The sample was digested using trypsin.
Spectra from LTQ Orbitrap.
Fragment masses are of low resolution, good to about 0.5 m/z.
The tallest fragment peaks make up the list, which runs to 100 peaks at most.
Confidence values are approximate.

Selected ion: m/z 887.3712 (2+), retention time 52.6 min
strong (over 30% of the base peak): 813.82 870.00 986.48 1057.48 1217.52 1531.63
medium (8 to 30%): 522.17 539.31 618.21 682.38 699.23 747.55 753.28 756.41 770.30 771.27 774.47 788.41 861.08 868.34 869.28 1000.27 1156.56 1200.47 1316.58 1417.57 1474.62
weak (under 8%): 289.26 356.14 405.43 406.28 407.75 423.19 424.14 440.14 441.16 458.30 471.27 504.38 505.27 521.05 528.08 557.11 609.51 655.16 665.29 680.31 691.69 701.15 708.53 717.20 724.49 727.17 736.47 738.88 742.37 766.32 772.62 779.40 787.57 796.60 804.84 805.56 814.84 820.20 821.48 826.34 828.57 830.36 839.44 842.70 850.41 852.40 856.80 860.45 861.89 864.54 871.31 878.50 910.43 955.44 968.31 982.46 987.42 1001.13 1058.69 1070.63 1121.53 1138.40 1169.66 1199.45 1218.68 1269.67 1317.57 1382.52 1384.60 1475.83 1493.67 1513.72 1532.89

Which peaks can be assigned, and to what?
| m/z | ion |
|---|---|
| 618.21 | y5 |
| 774.47 | y6 +R |
| 986.48 | y8 +PD |
| 1057.48 | y9 +A |
| 1217.52 | y10 +C[+57.0215] |
| 1316.58 | y11 +V |
| 1417.57 | y12 +T |
| 1474.62 | y13 +G |
| 1531.63 | y14 +G |
| 766.32 | y14²⁺ |
| 830.36 | y15²⁺ +Q |
| 458.30 | b5 |
| 717.20 | b7 +VC[+57.0215] |
| 788.41 | b8 +A |
| 1156.56 | b11 +PDR |
| 1382.52 | b13 +PE |
| 813.82 | b15²⁺ +ED |
| 871.31 | y7-H2O |
| 1199.45 | y10-H2O |
| 1200.47 | y10-NH3 |
| 1513.72 | y14-H2O |
| 441.16 | b5-NH3 |
| 539.31 | b6-H2O |
| 699.23 | b7-H2O |
| 770.30 | b8-H2O |
| 771.27 | b8-NH3 |
| 868.34 | b9-NH3 |
| 982.46 | b10-H2O |
| 1493.67 | b14-H2O |
| 747.55 | b14-H2O²⁺ |
| 756.41 | b14²⁺ or y6-H2O |
| 878.50 | parent-H2O²⁺ |
| 987.42 | y8 iso1 |
| 1218.68 | y10 iso1 |
| 1317.57 | y11 iso1 |

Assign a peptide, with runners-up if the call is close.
{"NQGGTVC[+57.0215]APDRPEEDE": "confident"}

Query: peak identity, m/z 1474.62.
The peak at m/z 1474.62 comes from y13, that is, the last 13 residues (GTVCAPDRPEEDE), charge 1+.

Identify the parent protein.
Uncharacterized protein (NCL1_62680, A0A8X6SRR1), residues 94 to 109.